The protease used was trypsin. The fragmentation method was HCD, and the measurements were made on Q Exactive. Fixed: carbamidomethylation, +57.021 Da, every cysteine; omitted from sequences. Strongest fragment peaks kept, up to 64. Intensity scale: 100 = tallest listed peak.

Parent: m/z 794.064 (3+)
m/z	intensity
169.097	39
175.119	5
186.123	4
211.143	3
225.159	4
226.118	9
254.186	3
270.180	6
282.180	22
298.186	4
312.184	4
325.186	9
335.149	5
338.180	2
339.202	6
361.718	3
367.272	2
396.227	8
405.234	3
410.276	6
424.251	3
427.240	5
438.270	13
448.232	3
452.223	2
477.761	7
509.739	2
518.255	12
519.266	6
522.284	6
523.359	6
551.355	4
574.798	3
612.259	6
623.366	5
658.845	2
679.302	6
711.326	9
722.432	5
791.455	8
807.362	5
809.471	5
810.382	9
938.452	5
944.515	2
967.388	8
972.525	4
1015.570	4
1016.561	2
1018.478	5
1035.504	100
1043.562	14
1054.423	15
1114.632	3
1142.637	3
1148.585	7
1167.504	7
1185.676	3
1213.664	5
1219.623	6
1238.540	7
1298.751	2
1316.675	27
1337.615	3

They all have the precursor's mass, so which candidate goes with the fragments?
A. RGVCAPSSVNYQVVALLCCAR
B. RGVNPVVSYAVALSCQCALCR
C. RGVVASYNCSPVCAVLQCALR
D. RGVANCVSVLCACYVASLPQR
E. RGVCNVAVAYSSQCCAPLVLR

Best fit: B

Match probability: 99%
Marked peaks:
1054.423 → y8
1043.562 → b10
791.455 → b8-H2O
967.388 → y7
396.227 → b8-H2O(2+)
1167.504 → y9
1238.540 → y10
477.761 → b9-H2O(2+)
522.284 → b10(2+)
519.266 → y4
679.302 → y5
175.119 → y1
722.432 → b7
427.240 → b4
623.366 → b6
335.149 → y2
807.362 → y6
1213.664 → b12
1015.570 → a10
972.525 → b9
312.184 → b6(2+)
361.718 → b7(2+)
448.232 → y3
1114.632 → a11
1142.637 → b11
405.234 → b8(2+)
1337.615 → y11
1185.676 → a12